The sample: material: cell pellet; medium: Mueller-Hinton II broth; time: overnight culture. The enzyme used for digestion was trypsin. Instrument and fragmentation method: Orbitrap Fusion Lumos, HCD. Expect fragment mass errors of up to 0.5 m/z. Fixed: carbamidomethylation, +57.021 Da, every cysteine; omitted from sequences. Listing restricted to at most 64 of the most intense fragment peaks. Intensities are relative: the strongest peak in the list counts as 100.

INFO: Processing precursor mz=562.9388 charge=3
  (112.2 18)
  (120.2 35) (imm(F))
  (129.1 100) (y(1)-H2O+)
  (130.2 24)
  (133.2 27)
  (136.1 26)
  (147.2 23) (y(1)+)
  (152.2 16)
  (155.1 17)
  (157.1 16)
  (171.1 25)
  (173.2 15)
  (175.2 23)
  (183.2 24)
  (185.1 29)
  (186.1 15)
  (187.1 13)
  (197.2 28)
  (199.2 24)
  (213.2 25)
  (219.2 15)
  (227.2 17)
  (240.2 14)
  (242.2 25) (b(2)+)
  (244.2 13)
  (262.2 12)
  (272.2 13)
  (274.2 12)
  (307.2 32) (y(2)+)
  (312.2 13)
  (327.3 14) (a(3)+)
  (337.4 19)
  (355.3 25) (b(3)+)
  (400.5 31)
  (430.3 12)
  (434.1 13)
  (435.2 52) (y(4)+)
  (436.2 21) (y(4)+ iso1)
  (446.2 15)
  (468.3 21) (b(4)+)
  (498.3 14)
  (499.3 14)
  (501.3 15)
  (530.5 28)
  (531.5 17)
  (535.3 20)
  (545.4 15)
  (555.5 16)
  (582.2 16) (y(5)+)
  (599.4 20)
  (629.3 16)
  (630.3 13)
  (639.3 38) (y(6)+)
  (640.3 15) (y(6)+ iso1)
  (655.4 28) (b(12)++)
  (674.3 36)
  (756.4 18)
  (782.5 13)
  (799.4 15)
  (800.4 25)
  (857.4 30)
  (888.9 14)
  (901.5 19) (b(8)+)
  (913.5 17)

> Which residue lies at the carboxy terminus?
It is lysine (K).

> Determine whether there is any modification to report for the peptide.
Yes, report oxidation on M9.

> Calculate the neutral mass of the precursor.
Result 1685.795 Da; calc: (m/z − 1.00728) × 3.

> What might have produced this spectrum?
  KIILCTGDM(ox)GFGACK	almost certain

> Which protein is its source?
Serine--tRNA ligase (serS, P0A8L3), residues 325 to 339.

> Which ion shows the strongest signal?
At m/z 129.1 the ion is y(1)-H2O+, which denotes the last residue (K), charge 1+ after loss of water.

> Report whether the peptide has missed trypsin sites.
Missed sites: 1, after K1.